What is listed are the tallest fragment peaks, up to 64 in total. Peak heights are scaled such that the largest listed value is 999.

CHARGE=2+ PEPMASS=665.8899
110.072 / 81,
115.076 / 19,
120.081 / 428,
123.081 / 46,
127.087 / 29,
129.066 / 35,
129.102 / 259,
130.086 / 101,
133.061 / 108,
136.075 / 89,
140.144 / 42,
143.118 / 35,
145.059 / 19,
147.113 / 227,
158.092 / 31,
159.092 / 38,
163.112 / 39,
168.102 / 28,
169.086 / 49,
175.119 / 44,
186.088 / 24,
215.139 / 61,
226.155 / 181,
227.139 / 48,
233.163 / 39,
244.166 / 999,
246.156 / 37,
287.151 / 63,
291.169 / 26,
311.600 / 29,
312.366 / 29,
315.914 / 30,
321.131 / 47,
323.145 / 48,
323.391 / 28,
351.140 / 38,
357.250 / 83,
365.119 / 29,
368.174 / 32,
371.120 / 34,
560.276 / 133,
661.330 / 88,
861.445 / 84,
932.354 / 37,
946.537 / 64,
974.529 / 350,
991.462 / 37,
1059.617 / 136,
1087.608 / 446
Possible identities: {"FRLEDVTLLPK": "confident, 99%"}
Modifications: none
Theoretical neutral mass: 1329.7656 Da
Mass error: -0.3 ppm
Intensity explained: 72%
Protein's organism: Synechococcus elongatus
Order taken from the database: F1-D5, V6-T7
Annotation:
Imm-F 120.081
y(1)-H2O 129.102
y(1)-NH3 130.086
y(1) 147.113
internal TL 215.139
y(2)-H2O 226.155
y(2)-NH3 227.139
y(2) 244.166
b(2)-NH3 287.151
y(3) 357.250
b(5) 661.330
b(7) 861.445
a(8) 946.537
b(8) 974.529
a(9) 1059.617
b(9) 1087.608

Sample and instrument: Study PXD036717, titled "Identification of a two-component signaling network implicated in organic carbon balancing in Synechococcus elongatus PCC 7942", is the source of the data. Derived from Synechococcus elongatus PCC 7942 = FACHB-805. Sample details: strain: PCC 7942; material: cells; genotype: sucrose export strain (CscB-SPS); extract: streptavidin-enriched biotinylated proteins; comparison: RpaA-APEX2 bait versus parent strain without fusion. Digested with trypsin. Instrument used: Q Exactive. Peaks come from MaxQuant's processed lists, in which most multiply charged fragments are given as 1+.